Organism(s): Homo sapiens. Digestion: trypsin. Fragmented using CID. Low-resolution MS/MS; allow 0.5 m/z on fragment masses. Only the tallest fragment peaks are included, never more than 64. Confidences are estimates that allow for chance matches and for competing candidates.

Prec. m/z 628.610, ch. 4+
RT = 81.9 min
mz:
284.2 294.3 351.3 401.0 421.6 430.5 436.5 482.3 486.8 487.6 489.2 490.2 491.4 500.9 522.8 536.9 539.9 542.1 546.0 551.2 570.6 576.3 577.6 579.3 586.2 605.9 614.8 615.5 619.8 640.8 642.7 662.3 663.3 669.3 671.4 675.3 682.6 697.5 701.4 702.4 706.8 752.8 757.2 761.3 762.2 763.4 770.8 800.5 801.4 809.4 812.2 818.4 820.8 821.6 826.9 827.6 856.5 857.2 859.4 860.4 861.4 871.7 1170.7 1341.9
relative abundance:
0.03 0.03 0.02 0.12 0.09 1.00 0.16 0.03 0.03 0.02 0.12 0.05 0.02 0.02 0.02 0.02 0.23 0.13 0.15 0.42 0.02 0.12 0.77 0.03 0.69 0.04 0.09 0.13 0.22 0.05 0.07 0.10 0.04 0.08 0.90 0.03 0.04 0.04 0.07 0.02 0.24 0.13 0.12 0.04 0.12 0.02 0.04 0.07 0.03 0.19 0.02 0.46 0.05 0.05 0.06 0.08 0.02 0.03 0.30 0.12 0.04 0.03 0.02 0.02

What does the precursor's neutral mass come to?
That works out to 2510.411 Da: (m/z − 1.00728) × 4.

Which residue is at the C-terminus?
Arginine, i.e. R.

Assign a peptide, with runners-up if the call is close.
[TMT6plex]-IASSIVAQTAGIPTLPWSGSGLR (secure)

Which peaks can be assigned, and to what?
y_5 489.2, y_6 576.3, y_7 762.2, y_8 859.4, y_8^2 430.5, y_9^2 486.8, y_11 1170.7, y_11^2 586.2, y_14^2 706.8, y_15^2 757.2, y_16^2 820.8, y_17^2 856.5, b_5 701.4, b_6 800.5, b_6^2 401.0, b_7 871.7, b_7^2 436.5, b_9^2 551.2, b_11^2 614.8, b_12 1341.9, b_15^2 826.9, b_11-H2O^2 605.9, b_15-H2O^2 818.4, y_5 M+1 490.2, b_5 M+1 702.4, b_6 M+1 801.4, y_8 M+1 860.4